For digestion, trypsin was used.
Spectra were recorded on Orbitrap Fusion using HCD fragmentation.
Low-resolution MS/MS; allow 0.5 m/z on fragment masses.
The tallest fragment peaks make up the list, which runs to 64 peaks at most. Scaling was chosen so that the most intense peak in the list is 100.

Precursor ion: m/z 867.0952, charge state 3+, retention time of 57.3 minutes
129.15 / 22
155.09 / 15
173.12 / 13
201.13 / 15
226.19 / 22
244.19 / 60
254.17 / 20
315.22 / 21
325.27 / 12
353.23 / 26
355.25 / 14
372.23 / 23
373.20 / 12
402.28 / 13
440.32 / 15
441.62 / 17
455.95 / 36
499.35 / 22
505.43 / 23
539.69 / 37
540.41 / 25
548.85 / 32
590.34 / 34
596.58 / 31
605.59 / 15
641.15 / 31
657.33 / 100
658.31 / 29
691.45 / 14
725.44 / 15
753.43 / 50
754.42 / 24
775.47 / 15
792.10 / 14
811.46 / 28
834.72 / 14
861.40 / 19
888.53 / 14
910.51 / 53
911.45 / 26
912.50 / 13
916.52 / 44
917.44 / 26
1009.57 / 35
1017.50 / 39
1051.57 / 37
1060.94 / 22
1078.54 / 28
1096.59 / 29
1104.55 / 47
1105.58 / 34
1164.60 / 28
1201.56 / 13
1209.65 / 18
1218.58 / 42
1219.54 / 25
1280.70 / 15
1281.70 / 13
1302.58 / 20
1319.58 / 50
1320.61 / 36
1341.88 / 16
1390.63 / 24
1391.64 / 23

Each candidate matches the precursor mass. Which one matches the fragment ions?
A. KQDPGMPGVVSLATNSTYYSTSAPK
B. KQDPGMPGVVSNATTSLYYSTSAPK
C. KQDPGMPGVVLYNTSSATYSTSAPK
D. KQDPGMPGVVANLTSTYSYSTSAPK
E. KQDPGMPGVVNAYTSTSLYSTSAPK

Answer: A

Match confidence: 99%
Annotated peaks:
  129.15 y1-H2O or b2++
  226.19 y2-H2O
  244.19 y2
  315.22 y3
  355.25 b3-NH3
  372.23 b3
  402.28 y4
  455.95 b9++
  505.43 b10++
  548.85 b11++
  590.34 y6
  596.58 b12-H2O++
  605.59 b12++
  641.15 b13++
  657.33 b6
  658.31 b6 13C
  691.45 b14++
  753.43 y7
  792.10 b16++
  811.46 b8
  861.40 precursor-H2O+++
  910.51 b9
  911.45 b9 13C
  916.52 y8
  917.44 y8 13C
  1009.57 b10
  1017.50 y9
  1078.54 b11-H2O
  1096.59 b11
  1104.55 y10
  1105.58 y10 13C
  1201.56 y11-NH3
  1209.65 b12
  1218.58 y11
  1219.54 y11 13C
  1280.70 b13
  1281.70 b13 13C
  1302.58 y12-NH3
  1319.58 y12
  1320.61 y12 13C
  1390.63 y13
  1391.64 y13 13C